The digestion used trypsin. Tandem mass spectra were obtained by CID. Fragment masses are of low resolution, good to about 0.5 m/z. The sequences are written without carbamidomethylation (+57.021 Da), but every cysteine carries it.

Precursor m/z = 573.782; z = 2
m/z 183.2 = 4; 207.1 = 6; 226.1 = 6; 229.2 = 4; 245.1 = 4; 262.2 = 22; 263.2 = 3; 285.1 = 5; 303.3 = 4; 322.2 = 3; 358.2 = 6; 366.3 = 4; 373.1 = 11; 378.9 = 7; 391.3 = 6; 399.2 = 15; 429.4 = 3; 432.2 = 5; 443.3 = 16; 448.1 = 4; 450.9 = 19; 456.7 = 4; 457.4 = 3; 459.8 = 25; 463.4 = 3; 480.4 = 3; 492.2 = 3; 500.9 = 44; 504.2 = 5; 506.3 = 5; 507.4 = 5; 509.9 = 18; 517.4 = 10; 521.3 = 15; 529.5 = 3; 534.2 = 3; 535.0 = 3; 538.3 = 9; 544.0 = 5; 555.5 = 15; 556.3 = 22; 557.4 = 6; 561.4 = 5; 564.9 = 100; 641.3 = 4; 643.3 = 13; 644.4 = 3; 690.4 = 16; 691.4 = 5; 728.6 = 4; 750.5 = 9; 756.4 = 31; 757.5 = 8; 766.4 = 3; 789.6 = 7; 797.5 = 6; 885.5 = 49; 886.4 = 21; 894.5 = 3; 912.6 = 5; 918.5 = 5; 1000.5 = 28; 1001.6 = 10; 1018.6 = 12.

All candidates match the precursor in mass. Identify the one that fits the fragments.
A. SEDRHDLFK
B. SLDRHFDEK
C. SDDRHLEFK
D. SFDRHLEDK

D
Matches (b and y ions) = 3 for A, 6 for B, 2 for C and 17 for D.

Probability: 99%
Matched peaks: 262.2 y2+; 391.3 y3+; 504.2 y4+; 641.3 y5+; 797.5 y6+; 399.2 y6++; 912.6 y7+; 506.3 b4+; 643.3 b5+; 756.4 b6+; 885.5 b7+; 443.3 b7++; 1000.5 b8+; 500.9 b8++; 245.1 y2-NH3+; 373.1 y3-H2O+; 894.5 y7-H2O+; 521.3 y8-H2O++; 207.1 a2+; 322.2 a3+; 564.9 p-H2O++; 644.4 b5+ M+1; 757.5 b6+ M+1; 886.4 b7+ M+1; 1001.6 b8+ M+1